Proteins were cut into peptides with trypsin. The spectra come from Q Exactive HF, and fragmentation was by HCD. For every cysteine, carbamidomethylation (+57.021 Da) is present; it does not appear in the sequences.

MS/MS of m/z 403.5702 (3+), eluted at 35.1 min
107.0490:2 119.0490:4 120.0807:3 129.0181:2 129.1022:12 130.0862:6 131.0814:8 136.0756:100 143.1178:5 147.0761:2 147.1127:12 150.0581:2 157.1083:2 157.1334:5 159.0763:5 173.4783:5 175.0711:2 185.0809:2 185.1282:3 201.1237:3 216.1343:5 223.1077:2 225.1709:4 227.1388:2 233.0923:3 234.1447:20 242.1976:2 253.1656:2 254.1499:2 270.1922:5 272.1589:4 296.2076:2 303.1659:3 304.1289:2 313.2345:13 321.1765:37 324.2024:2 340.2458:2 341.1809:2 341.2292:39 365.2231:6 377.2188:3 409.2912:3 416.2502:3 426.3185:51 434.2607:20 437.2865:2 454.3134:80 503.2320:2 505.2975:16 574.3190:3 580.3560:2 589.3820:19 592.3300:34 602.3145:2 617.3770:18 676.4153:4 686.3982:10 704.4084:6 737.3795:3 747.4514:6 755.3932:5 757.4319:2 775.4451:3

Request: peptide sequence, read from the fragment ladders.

Precursor m/z = 403.5702, charge = 3+, neutral mass = 1207.689 Da.

y ions: C-terminus first, starting mass water plus a proton (19.018):
y1 147.1127: +128.0949 = K
y2 234.1447: +87.0320 = S
y3 321.1765: +87.0318 = S
y4 434.2607: +113.0842 = L/I
y5 505.2975: +71.0368 = A
y6 592.3300: +87.0325 = S
y7 755.3932: +163.0632 = Y
Remainder from the last y ion to MH+: 453.30 = unidentified residues

b ions read from the N-terminal end; the starting point is a proton (1.007):
b2 270.1922: +269.1849 = possibly L/I + R
b3 341.2292: +71.0370 = A
b4 454.3134: +113.0842 = L/I
b5 617.3770: +163.0636 = Y
b6 704.4084: +87.0314 = S
b7 775.4451: +71.0367 = A

Combined: [269.1849 Da]ALYSALSSK. These steps give only the mass of each gap. Each L may be isoleucine.

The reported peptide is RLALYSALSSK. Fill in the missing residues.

Gap 269.1849 -> RL (269.185)
The peptide's calculated mass is 1207.692 Da.

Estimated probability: 0.99
Explained peaks: {"129.1022": "y1-H2O", "130.0862": "y1-NH3", "131.0814": "int SA-CO", "136.0756": "immonium Y", "147.0761": "int SS-CO", "147.1127": "y1", "157.1334": "int LA-CO", "159.0763": "int SA", "175.0711": "int SS", "185.1282": "int LA", "201.1237": "int LS", "216.1343": "y2-H2O", "234.1447": "y2", "242.1976": "a2", "253.1656": "b2-NH3", "254.1499": "int SAL-H2O", "270.1922": "b2", "272.1589": "int SAL", "303.1659": "y3-H2O", "313.2345": "a3", "321.1765": "y3", "324.2024": "b3-NH3", "341.2292": "b3", "416.2502": "y4-H2O", "426.3185": "a4", "434.2607": "y4", "437.2865": "b4-NH3", "454.3134": "b4", "505.2975": "y5", "574.3190": "y6-H2O", "589.3820": "a5", "592.3300": "y6", "617.3770": "b5", "676.4153": "a6", "686.3982": "b6-H2O", "704.4084": "b6", "737.3795": "y7-H2O", "747.4514": "a7", "755.3932": "y7", "757.4319": "b7-H2O", "775.4451": "b7"}